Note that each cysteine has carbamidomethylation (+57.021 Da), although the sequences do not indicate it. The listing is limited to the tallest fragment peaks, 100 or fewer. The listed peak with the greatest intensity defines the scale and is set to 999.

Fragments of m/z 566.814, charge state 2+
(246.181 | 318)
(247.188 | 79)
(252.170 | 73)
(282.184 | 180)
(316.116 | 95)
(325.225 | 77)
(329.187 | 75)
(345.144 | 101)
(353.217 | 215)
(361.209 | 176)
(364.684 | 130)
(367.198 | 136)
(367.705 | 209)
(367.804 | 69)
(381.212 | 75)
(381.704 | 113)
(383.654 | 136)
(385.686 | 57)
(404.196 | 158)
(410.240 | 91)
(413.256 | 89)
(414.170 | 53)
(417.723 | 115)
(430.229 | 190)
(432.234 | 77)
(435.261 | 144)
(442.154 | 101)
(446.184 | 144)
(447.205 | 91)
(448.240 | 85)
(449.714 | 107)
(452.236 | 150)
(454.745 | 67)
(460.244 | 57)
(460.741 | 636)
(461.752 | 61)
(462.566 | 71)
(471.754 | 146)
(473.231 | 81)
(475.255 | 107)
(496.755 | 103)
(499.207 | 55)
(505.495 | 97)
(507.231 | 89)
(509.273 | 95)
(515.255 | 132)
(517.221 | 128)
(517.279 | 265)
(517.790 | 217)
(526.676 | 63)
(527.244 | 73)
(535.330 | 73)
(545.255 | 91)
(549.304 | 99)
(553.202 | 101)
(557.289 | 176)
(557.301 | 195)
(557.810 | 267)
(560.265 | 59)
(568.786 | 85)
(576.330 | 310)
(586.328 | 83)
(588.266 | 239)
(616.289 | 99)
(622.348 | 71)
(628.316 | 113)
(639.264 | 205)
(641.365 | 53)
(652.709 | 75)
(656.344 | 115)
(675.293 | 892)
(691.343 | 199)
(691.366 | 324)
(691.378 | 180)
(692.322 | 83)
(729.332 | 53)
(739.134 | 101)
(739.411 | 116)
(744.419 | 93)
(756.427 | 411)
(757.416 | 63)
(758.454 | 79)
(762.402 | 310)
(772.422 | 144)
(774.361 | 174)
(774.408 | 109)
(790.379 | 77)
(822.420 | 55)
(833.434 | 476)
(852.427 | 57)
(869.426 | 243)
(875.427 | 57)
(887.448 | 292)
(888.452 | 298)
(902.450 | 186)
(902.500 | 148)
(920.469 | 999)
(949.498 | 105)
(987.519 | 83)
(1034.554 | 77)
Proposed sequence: VLSAADKSN[+0.9840]VK - near certain, 99%
Calculated mass: 1131.6136 Da | Intensity explained: 40% | Cleavages seen: 9 of 10 | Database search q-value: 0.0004 | Stretches of unproven order: V10-K11
Annotation: 246.181 = y2+; 282.184 = b3-H2O+; 353.217 = b4-H2O+; 361.209 = y3+; 381.704 = y7++; 430.229 = y4-H2O+; 448.240 = y4+; 460.741 = y9++; 517.279 = y10++; 557.289 = b6+; 557.810 = precursor-H2O++; 576.330 = y5+; 691.366 = y6+; 762.402 = y7+; 772.422 = b8+; 833.434 = y8+; 869.426 = b9-H2O+; 887.448 = b9+; 888.452 = b9+ iso1; 902.450 = y9-H2O+; 920.469 = y9+

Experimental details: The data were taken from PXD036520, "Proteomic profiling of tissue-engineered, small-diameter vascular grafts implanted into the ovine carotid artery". Material from Ovis aries was analysed. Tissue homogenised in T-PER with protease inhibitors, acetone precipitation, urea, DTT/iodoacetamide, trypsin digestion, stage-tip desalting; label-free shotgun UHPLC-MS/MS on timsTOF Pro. Protease for the digest: trypsin. What were the spectra measured on? timsTOF Pro.